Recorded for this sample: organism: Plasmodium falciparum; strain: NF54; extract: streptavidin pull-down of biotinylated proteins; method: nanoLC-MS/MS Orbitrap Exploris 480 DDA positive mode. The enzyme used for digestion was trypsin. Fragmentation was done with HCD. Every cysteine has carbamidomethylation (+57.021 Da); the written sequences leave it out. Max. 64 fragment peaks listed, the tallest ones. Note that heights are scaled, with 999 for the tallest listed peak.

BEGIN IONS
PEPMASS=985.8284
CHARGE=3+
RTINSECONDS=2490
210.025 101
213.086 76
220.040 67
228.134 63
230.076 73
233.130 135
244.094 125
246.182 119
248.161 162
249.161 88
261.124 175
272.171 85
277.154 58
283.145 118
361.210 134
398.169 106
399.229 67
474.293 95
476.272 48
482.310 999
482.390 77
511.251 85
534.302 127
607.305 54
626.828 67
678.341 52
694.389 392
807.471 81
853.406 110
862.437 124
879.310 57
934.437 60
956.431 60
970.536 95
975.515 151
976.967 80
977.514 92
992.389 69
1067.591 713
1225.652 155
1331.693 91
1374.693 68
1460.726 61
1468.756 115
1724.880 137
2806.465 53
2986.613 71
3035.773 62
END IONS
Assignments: 213.086 (internal-PD), 228.134 (internal-NL), 230.076 (internal-ND), 233.130 (internal-PY-28), 244.094 (internal-NE), 249.161 (internal-YL-28), 261.124 (internal-PY), 272.171 (y2), 277.154 (internal-YL), 283.145 (a2), 398.169 (internal-PDAN), 482.310 (y4), 511.251 (internal-PDANL), 534.302 (y9(2+)), 694.389 (y6), 807.471 (y7), 970.536 (y8), 1067.591 (y9), 1225.652 (y11), 1468.756 (y13)
Hits:
* YFPDANLINDPNLNEGTPYLPDPLPR (confidence 90%)
Modifications: none; Theoretical neutral mass: 2954.4450 Da; Error: +6.2 ppm; Share of listed intensity explained: 62%; Order not shown by the fragments: Y1-L13, N14-E15, G16-T17, P21-D22, P23-L24, P25-R26